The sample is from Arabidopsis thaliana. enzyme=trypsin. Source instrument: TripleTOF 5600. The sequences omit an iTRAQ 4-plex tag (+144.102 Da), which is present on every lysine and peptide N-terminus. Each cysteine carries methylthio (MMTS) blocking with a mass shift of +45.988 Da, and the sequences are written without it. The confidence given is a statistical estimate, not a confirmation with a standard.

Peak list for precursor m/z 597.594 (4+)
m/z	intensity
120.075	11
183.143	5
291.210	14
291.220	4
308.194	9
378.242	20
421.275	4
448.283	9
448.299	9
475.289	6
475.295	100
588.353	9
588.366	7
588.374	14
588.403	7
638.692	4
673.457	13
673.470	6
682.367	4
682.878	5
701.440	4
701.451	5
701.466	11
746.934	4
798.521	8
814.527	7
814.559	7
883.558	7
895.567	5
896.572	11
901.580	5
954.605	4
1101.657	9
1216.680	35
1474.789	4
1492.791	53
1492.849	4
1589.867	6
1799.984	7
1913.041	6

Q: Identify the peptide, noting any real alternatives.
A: KGNLLSAEDFEPPLIPSK - confident

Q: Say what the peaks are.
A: 291.210: y1; 378.242: y2; 475.295: y3; 701.466: y5; 798.521: y6; 895.567: y7; 448.283: y7^2+; 588.374: b3; 701.451: b4; 814.527: b5; 901.580: b6; 1101.657: b8; 1216.680: b9; 682.367: b10^2+; 1492.791: b11; 1589.867: b12; 1799.984: b14; 1913.041: b15; 883.558: b6-H2O; 954.605: b7-H2O; 1474.789: b11-H2O; 673.457: a4; 308.194: int PPL

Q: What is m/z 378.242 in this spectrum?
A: At m/z 378.242 the ion is y2, which denotes the last 2 residues (SK), charge 1+.

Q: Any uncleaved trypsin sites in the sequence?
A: 1 (after K1).

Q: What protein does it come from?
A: Calnexin homolog 2 (At5g07340, Q38798), residues 206 to 223; the same sequence is also encoded elsewhere (other genes: 2).